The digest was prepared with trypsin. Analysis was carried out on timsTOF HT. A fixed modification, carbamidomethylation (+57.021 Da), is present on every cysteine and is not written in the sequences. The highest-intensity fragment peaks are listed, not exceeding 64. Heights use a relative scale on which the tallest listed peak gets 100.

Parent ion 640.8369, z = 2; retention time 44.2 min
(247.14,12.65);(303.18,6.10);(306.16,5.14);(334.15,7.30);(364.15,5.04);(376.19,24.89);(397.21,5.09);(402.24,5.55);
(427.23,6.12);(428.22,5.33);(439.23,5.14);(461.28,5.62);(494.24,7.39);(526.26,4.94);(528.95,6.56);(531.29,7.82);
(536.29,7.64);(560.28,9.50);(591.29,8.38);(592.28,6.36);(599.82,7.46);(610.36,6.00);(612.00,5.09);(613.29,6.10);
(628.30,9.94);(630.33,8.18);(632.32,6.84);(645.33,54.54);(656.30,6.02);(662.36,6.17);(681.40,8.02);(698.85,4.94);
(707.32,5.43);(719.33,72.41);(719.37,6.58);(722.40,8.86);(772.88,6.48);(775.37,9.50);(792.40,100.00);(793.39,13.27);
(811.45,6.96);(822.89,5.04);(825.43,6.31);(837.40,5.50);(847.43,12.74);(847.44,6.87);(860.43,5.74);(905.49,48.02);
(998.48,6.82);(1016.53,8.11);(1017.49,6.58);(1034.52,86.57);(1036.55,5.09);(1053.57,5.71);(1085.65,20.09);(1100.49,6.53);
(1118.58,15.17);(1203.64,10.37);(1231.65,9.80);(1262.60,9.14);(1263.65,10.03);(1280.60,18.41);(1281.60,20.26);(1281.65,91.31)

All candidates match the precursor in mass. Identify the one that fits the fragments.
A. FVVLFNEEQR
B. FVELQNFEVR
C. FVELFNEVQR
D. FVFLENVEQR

C - FVELFNEVQR. b and y ions matched to peaks: 3 for A, 5 for B, 9 for C and 5 for D.

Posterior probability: 0.99
Explained peaks:
y6 792.40
y8 1034.52
y5 645.33
y7 905.49
b3 376.19
b2 247.14
y5-17 628.30
y6-17 775.37
y8-18 1016.53
y4 531.29
p-17^2 632.32
y8-17 1017.49
y2 303.18
y3 402.24